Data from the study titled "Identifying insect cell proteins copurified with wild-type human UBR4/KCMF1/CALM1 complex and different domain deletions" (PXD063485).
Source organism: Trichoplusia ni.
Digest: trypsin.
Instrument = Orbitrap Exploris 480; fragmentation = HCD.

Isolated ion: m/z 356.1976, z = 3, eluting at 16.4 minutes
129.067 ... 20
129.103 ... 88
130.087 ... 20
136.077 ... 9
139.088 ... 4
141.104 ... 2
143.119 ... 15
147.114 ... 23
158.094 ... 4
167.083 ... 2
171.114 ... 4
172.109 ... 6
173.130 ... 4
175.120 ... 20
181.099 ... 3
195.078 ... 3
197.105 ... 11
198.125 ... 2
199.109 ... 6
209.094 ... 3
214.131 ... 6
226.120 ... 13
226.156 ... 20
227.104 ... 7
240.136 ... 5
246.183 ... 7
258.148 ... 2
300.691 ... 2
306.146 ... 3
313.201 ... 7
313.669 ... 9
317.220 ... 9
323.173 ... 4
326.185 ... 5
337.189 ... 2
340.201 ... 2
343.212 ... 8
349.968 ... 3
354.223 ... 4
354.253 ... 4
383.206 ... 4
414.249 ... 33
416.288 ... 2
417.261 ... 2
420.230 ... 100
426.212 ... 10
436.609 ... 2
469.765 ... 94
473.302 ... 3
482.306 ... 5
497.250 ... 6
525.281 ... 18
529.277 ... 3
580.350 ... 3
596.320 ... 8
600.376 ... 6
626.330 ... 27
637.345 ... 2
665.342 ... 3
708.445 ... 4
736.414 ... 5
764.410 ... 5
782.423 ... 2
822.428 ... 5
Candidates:
1. GAVGRPDAPAR: 99%
Mods: none
Calculated mass: 1065.5679 Da
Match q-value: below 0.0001
Protein: 40S ribosomal protein S10 (LOC113508227, A0A7E5X3M5)
Location: 104-114
Taxon: Trichoplusia ni
Measured neutral mass: 1065.571 Da
Marked peaks:
129.067 b_2
143.119 int AV-CO
158.094 y_1-NH3
171.114 int AV
172.109 y_3^2+
175.120 y_1
214.131 int GR
240.136 int APA
313.201 int VGR
313.669 y_6^2+
326.185 y_3-NH3
343.212 y_3
383.206 y_7-NH3^2+
414.249 y_4
420.230 y_8^2+
426.212 int GRPD
469.765 y_9^2+
529.277 y_5
626.330 y_6
822.428 y_8-NH3